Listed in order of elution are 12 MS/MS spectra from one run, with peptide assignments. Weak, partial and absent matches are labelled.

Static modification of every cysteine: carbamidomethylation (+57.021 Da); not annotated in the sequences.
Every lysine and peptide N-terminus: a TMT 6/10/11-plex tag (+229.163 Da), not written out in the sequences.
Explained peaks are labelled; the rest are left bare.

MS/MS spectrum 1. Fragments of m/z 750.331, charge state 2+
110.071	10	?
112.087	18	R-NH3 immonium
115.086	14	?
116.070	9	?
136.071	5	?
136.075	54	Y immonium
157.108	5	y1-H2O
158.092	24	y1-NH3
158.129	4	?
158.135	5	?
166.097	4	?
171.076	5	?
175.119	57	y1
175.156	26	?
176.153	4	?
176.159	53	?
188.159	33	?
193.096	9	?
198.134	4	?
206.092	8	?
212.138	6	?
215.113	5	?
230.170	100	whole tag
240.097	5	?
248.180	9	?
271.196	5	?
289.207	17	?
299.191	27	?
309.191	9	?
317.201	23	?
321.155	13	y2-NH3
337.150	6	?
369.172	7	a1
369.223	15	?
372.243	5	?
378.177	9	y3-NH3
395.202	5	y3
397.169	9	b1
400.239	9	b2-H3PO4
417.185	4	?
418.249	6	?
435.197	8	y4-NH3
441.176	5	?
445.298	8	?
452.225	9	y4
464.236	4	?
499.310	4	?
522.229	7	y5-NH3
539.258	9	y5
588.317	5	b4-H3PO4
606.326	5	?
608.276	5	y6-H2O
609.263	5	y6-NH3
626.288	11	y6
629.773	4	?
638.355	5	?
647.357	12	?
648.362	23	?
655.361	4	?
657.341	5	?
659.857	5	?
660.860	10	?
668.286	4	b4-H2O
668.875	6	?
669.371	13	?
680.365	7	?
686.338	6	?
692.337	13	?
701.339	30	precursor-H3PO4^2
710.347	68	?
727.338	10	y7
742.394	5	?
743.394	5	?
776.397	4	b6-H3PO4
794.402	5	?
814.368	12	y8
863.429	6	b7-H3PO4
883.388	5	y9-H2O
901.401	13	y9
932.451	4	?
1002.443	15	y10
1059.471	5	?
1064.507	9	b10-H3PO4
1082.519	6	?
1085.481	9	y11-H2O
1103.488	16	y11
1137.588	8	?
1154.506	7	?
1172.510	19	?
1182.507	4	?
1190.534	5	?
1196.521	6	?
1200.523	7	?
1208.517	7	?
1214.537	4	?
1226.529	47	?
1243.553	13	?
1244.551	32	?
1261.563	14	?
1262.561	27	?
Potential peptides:
1) S[Phospho]TTSSTSSGGYR, probability 0.60
2) ST[Phospho]TSSTSSGGYR, probability 0.25
3) STT[Phospho]SSTSSGGYR, probability 0.10

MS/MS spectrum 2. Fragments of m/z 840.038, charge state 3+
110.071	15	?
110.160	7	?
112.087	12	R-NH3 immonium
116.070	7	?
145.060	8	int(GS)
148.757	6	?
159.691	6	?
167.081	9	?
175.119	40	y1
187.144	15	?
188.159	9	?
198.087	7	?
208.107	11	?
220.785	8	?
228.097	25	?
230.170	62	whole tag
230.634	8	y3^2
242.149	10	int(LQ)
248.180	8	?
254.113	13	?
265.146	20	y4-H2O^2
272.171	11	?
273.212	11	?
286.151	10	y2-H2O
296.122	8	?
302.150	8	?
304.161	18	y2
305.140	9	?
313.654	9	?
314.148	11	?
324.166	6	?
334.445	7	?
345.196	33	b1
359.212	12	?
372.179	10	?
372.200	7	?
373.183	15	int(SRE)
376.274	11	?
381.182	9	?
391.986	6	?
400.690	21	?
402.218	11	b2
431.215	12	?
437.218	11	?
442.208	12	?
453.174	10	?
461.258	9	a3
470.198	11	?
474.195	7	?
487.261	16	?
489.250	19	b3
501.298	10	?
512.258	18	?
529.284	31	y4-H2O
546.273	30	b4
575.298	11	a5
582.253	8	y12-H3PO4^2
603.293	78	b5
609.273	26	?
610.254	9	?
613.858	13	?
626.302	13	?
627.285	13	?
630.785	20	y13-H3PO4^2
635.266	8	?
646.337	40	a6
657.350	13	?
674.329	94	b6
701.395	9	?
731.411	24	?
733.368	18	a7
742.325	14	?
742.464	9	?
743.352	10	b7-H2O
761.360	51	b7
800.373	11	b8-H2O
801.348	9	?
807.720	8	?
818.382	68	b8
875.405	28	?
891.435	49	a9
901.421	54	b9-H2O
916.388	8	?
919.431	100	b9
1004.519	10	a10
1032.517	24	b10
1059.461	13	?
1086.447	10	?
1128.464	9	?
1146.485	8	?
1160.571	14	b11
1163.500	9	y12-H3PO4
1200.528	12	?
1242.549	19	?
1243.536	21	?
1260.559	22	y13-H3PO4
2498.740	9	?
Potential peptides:
1) DGSGGASGTLQPSSGGGS[Phospho]SN[Deamidated]SRER, probability 0.75
2) DGSGGASGTLQPSSGGGSSNS[Phospho]RER with an M+1 precursor, probability 0.15

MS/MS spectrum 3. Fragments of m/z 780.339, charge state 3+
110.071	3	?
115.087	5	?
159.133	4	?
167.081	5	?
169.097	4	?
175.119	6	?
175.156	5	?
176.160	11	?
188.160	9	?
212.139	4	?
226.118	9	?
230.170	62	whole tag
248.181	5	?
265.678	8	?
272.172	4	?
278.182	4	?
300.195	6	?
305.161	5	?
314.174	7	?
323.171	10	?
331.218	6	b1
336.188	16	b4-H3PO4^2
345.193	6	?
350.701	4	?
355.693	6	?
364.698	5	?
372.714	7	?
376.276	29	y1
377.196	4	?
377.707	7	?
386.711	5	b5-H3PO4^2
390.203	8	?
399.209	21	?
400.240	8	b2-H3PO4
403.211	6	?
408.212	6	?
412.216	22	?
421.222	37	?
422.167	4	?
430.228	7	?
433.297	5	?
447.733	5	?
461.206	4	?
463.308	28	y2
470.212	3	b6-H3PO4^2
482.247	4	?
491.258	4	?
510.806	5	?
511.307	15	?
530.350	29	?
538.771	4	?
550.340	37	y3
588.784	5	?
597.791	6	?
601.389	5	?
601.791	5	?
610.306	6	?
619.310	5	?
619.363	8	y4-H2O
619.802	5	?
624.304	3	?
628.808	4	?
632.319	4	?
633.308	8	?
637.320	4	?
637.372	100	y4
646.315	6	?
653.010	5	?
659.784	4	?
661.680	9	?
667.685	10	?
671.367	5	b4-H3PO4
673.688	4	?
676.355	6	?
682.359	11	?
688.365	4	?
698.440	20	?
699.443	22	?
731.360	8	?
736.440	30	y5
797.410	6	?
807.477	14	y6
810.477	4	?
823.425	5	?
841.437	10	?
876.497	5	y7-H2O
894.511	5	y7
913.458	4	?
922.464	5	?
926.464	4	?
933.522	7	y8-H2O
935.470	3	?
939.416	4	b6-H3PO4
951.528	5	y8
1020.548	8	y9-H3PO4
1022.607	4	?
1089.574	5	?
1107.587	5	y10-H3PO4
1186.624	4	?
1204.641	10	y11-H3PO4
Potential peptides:
1) TS[Phospho]RDTS[Phospho]PSS[Phospho]GSAVSSSK, probability 0.60
2) TS[Phospho]RDTS[Phospho]PS[Phospho]SGSAVSSSK, probability 0.15
3) TS[Phospho]RDTS[Phospho]PSSGS[Phospho]AVSSSK, probability 0.10

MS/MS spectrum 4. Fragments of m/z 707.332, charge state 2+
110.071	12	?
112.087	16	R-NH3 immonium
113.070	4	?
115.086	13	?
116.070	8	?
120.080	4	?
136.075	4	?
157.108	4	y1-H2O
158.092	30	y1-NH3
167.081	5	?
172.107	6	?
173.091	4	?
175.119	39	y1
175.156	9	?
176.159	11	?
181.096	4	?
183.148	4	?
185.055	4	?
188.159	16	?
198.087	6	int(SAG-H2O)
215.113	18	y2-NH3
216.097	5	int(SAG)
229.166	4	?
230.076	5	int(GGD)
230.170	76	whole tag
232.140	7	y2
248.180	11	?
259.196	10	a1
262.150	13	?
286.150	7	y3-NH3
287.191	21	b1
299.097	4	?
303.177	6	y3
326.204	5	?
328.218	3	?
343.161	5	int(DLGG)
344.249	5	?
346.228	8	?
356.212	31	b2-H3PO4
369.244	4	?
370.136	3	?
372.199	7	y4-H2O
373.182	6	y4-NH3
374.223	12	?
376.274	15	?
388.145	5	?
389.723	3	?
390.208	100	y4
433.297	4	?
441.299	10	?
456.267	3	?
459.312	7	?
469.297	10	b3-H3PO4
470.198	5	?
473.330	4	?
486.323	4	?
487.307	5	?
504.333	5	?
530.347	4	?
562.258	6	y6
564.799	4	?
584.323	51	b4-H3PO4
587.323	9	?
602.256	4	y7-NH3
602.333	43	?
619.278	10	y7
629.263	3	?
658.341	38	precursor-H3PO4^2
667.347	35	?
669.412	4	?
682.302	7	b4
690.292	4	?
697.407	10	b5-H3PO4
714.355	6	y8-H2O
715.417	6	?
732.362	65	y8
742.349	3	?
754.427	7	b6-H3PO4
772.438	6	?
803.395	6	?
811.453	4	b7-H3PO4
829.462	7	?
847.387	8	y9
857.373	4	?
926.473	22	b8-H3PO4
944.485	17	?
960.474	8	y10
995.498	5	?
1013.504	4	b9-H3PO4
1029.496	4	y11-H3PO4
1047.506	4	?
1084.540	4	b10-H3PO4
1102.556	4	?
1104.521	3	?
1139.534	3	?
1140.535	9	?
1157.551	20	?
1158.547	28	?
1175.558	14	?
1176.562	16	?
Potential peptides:
1) GS[Phospho]LDLGGDSAGR, probability 0.99

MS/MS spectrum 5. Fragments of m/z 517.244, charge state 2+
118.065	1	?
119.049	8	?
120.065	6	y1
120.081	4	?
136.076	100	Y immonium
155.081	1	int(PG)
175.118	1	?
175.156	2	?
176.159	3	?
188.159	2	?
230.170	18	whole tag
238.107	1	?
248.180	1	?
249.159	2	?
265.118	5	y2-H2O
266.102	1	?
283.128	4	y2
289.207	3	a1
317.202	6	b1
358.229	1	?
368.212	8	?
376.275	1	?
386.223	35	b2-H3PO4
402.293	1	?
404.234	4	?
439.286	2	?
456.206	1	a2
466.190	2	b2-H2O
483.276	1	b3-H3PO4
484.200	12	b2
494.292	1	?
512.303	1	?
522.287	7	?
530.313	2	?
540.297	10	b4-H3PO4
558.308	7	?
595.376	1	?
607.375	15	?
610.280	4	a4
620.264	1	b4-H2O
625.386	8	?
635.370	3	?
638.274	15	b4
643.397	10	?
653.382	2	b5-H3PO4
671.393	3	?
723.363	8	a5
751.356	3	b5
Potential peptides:
1) SS[Phospho]PGLYT, probability 0.99

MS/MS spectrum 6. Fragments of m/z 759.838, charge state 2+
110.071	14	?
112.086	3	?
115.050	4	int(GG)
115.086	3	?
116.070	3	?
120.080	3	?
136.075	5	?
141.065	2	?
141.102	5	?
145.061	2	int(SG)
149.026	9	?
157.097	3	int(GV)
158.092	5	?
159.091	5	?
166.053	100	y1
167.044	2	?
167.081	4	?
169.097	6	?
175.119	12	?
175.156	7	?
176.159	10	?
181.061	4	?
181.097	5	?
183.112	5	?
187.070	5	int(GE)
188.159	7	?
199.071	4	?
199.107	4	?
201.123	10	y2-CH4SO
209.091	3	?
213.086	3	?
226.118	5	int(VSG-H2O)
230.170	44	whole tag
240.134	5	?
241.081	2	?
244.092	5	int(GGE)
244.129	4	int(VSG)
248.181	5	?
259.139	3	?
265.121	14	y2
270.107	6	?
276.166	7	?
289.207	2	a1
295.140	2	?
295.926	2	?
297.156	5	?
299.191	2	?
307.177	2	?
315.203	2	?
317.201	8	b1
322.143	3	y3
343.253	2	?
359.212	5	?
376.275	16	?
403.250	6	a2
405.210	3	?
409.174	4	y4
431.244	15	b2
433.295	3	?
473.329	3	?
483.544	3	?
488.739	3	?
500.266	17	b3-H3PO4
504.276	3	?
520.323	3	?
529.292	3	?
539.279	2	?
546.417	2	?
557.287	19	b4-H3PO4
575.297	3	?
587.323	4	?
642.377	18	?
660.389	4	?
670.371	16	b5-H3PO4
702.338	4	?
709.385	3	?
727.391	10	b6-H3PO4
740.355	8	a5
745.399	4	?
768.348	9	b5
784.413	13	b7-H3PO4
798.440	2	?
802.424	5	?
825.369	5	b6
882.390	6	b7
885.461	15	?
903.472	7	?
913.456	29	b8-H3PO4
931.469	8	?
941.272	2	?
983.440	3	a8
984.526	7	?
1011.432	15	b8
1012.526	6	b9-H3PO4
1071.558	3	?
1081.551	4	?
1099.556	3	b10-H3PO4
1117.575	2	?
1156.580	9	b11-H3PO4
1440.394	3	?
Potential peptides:
1) SNS[Phospho]GLGGEVSGVM[Oxidation], probability 0.99

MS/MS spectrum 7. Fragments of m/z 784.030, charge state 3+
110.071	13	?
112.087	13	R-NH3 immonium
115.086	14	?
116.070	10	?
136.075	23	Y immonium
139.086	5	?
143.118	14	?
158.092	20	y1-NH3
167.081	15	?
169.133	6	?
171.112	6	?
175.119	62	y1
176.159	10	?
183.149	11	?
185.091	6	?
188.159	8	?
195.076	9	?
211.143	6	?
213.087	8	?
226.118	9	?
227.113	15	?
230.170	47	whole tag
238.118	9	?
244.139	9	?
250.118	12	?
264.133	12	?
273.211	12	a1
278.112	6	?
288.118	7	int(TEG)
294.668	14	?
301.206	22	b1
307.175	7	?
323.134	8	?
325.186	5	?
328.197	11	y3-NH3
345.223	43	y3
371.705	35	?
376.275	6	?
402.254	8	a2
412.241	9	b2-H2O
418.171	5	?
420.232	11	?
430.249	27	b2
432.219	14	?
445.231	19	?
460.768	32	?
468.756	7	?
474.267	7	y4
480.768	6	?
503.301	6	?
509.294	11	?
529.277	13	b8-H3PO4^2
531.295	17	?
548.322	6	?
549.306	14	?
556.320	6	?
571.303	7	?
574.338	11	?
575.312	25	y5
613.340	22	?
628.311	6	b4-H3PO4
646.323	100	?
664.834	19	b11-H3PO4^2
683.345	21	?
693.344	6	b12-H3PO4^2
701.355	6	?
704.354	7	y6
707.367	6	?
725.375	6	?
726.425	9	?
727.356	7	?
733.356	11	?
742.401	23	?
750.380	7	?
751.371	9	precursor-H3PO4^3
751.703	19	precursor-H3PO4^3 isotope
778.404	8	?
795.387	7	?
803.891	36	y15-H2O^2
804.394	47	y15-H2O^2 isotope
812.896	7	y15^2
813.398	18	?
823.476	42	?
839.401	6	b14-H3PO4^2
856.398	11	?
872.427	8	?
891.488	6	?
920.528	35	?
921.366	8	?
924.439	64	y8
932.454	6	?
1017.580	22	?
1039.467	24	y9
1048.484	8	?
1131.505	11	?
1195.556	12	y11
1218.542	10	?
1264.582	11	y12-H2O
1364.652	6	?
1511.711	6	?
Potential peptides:
1) AET[Phospho]N[Deamidated]SRVSGVDGYETEGIR, probability 0.90

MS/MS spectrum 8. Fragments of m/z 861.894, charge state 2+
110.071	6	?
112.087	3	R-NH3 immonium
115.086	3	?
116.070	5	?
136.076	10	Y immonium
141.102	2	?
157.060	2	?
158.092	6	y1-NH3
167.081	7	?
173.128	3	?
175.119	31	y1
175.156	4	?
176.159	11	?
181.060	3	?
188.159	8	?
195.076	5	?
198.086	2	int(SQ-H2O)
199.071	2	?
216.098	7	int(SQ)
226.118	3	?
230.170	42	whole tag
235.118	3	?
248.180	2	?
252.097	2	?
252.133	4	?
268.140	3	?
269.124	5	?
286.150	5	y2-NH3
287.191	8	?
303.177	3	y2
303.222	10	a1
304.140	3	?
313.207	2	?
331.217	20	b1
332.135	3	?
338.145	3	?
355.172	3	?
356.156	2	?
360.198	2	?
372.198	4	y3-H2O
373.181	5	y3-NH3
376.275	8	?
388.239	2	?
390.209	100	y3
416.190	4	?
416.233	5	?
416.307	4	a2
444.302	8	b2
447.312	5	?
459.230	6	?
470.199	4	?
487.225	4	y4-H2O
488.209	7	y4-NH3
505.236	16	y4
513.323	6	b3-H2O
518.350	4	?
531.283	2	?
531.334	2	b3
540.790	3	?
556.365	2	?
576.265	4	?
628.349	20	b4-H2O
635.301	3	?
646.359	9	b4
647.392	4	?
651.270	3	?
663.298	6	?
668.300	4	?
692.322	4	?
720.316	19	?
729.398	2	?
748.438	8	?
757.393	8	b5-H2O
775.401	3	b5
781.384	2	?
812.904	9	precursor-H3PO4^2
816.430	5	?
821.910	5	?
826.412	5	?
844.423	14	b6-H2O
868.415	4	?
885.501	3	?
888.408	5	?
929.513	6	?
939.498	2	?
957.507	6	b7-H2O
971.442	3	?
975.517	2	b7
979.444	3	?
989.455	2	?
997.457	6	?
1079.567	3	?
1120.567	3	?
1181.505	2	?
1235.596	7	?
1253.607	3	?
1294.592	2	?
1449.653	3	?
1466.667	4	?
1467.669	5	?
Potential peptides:
1) TLSDESIY[Phospho]N[Deamidated]SQR, probability 0.90

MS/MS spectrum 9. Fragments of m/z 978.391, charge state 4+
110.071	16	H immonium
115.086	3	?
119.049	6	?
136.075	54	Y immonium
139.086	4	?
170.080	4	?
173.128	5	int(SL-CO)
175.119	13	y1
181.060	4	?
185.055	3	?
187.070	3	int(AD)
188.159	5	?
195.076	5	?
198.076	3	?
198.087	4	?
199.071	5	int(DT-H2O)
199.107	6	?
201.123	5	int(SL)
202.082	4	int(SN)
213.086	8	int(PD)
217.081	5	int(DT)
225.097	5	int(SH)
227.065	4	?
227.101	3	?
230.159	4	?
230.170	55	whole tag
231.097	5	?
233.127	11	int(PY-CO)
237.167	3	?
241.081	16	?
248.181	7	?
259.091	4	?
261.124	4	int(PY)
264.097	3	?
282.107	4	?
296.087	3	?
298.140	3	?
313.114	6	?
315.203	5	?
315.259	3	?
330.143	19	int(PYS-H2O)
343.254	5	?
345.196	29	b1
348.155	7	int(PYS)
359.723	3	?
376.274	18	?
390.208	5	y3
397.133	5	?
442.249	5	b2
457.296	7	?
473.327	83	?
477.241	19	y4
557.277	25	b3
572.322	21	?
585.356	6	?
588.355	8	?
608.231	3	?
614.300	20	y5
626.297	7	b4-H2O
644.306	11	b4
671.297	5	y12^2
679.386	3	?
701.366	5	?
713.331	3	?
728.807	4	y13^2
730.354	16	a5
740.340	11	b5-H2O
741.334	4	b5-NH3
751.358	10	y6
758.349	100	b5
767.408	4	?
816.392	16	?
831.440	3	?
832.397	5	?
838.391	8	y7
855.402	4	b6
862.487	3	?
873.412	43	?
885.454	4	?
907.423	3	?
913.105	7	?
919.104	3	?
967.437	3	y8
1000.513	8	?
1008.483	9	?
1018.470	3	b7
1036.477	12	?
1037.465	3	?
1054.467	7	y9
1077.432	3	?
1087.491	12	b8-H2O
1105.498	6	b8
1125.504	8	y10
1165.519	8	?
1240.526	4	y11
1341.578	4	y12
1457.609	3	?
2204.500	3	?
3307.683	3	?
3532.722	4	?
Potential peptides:
1) DPDSNPYSLLDNT[Phospho]ES[Phospho]DQTADTDASESHHSTNR with an M+2 precursor, probability 0.25
2) DPDSNPYSLLDN[Deamidated]T[Phospho]ES[Phospho]DQTADTDASESHHSTNR with an M+1 precursor, probability 0.25
3) DPDSNPYSLLDNTES[Phospho]DQT[Phospho]ADTDASESHHSTNR with an M+2 precursor, probability 0.20
4) DPDSNPYSLLDNT[Phospho]ESDQT[Phospho]ADTDASESHHSTNR with an M+2 precursor, probability 0.10

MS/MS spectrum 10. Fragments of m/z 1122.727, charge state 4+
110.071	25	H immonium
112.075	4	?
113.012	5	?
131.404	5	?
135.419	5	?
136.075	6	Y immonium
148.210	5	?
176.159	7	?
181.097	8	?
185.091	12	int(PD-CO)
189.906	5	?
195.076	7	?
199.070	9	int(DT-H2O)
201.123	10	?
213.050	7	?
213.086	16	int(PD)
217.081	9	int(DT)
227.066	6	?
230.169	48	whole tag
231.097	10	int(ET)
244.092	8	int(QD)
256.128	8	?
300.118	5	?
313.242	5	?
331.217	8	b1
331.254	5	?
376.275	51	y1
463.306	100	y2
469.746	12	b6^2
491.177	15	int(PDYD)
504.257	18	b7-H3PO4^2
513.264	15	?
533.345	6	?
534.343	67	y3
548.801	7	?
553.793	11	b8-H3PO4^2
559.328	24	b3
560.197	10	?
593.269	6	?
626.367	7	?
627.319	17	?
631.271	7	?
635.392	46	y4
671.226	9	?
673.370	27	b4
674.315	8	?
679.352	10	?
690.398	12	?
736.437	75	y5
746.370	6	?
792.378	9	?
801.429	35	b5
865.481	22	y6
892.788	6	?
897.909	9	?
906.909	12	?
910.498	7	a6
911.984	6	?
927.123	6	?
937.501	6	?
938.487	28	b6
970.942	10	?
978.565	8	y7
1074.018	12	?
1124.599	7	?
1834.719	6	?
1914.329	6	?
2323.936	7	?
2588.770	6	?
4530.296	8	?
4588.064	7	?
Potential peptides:
1) TIN[Deamidated]NQHS[Phospho]VES[Phospho]QDNDQPDYDSVASDEDTDLETTASK, probability 0.90

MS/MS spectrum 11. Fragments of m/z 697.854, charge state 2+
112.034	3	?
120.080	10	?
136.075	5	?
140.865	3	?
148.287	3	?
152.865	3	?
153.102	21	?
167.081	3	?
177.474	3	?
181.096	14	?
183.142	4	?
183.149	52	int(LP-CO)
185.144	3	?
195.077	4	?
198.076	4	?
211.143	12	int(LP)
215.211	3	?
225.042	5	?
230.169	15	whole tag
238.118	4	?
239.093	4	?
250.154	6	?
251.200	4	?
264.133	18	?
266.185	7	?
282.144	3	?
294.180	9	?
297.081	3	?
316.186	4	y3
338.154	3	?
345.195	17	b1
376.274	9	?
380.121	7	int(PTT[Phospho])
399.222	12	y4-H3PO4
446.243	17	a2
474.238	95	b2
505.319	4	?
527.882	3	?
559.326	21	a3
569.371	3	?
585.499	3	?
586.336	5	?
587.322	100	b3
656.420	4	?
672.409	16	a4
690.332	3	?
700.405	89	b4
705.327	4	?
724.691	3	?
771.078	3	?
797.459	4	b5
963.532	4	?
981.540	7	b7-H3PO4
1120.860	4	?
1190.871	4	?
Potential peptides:
1) DEILPTT[Phospho]PIS, probability 0.95

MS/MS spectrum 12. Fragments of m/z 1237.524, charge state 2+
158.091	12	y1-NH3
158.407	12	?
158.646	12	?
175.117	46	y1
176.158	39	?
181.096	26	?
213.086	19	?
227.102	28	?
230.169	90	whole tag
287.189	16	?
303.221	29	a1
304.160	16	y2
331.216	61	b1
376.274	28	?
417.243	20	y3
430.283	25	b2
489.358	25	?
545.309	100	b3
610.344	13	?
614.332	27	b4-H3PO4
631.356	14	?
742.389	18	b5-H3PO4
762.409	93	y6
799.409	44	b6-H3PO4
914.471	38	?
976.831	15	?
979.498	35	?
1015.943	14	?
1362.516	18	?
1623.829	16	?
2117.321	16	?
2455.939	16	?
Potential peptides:
1) TVDS[Phospho]QGPT[Phospho]PVCT[Phospho]PTFLER, probability 0.95

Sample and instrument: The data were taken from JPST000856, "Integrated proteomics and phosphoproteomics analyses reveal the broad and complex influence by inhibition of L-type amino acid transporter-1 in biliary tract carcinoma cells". Derived from Homo sapiens. Sample conditions: strain: KKU-100; material: biliary tract cancer cells; extract: IMAC phosphopeptide enrichment. Cleaved with trypsin. The instrument in this experiment was Q Exactive.